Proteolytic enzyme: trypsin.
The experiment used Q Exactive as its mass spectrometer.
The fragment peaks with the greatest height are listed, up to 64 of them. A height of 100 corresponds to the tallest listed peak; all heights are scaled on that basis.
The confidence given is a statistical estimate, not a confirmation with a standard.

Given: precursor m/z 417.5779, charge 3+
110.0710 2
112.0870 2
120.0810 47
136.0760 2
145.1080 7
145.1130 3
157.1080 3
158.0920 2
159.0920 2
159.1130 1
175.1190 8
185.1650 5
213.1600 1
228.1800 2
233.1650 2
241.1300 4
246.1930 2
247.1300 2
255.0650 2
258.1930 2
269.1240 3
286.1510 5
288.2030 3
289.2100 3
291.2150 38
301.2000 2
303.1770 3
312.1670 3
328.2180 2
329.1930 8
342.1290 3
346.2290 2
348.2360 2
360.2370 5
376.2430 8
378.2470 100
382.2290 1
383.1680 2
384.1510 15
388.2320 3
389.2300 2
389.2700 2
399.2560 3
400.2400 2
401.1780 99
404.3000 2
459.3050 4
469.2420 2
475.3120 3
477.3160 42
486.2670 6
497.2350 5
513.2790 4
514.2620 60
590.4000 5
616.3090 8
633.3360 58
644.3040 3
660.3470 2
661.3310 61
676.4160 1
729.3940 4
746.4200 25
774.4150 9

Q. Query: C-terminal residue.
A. Lysine, i.e. K.

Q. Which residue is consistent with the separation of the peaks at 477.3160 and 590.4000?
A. The spacing comes out at 113.0840. That corresponds to leucine or isoleucine (L/I), residue mass 113.0841.

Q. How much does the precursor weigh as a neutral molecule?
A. The expression (m/z − 1.00728) × 3 evaluates to 1249.712 Da.

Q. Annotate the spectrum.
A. R-17 immonium 112.0870; F immonium 120.0810; intact tag 145.1080; IV-28 internal 185.1650; IV internal 213.1600; b2-17 269.1240; b2 286.1510; y1 291.2150; y2-18 360.2370; y2 378.2470; b3-18 383.1680; b3-17 384.1510; b3 401.1780; y3-18 459.3050; y3 477.3160; a4 486.2670; b4-17 497.2350; b4 514.2620; y4 590.4000; a5 633.3360; b5-17 644.3040; b5 661.3310; a6 746.4200; b6 774.4150

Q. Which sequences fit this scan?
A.
* REDLFIVSK(+144.10) (prob. 99%)

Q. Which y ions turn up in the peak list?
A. y1, y2, y3 and y4.

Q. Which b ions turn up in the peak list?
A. b2, b3, b4, b5 and b6.

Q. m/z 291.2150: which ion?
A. You are looking at y1 at m/z 291.2150, which corresponds to the last residue (K), charge 1+.